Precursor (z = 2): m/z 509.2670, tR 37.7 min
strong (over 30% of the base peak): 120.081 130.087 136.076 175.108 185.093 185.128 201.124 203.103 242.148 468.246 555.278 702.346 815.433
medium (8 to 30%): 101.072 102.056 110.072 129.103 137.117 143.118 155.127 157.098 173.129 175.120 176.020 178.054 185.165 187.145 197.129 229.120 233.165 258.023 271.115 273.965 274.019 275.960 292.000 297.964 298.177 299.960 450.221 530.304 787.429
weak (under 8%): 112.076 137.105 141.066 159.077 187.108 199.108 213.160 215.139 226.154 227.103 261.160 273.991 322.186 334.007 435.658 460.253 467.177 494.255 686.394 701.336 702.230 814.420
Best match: TTIFSPEGR(+10.01) (confidence 99%)
Modifications: a heavy SILAC label on R9
Molecular formula: C38[13C]6H70N8[15N]4O15
Theoretical neutral mass: 1016.5166 Da
Cleavages seen: 6 of 8
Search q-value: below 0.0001
Measured neutral mass: 1016.519 Da
Residues the ladder does not order: P6-E7
Ions assigned: 185.128 (y1 +R(+10.01)), 242.148 (y2 +G), 468.246 (y4 +PE), 555.278 (y5 +S), 702.346 (y6 +F), 815.433 (y7 +I), 203.103 (b2 +TT), 185.093 (b2-H2O), 298.177 (b3-H2O), 175.108 (a2), 187.145 (TI-CO internal), 197.129 (TI-H2O internal), 199.108 (PE-CO internal), 215.139 (TI internal), 227.103 (PE internal), 233.165 (IF-CO internal), 261.160 (IF internal), 102.056 (imm. E), 120.081 (imm. F)

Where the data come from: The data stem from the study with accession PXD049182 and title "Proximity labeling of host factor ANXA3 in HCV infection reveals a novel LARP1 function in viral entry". SILAC-labeled Huh7.5 cells, biotin labeling, streptavidin pull-down of mixed light/heavy lysates, SDS-PAGE and in-gel trypsin digestion; nanoAcquity C18 60 min gradient, Q Exactive DDA top15 HCD. The enzyme used for digestion was trypsin. Fragmentation by HCD; spectra measured on Q Exactive.